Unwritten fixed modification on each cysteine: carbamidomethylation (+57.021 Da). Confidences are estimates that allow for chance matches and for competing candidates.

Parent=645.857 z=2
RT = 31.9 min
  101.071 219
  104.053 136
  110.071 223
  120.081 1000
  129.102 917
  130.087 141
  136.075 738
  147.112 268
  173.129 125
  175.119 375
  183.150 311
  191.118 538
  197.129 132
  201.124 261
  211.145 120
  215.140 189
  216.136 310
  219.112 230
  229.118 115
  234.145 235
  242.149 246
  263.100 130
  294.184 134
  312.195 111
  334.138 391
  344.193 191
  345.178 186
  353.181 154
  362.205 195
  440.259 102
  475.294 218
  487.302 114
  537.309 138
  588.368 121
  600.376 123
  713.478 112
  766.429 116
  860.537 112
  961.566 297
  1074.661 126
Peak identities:
y1	147.11
y2	234.15
y3	362.21
y5	588.37
b2	219.11
b3	334.14
y1-H2O	129.10
y1-NH3	130.09
y2-H2O	216.14
y3-H2O	344.19
y3-NH3	345.18
a2	191.12
internal DL-CO	201.12
internal DL	229.12
internal LQ	242.15
internal FD	263.10
Q immonium	101.07
F immonium	120.08
ID: AFDLQQILQSK (0.99)
Molecular formula: C58H95N15O18
Monoisotopic mass: 1289.6980 Da
Explained intensity: 58%
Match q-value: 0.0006
From protein: Retinitis pigmentosa 1-like 1 protein (Rp1l1, Q8CGM2)
Protein positions: 1560-1570
Species: Mus musculus
Precursor neutral mass: 1289.699 Da

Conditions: The sample is from Mus musculus. The sample: strain: C57BL/6J; material: retina; extract: global proteome (no glycan enrichment). The digesting enzyme was trypsin. Recorded with HCD fragmentation (instrument: LTQ Orbitrap Velos).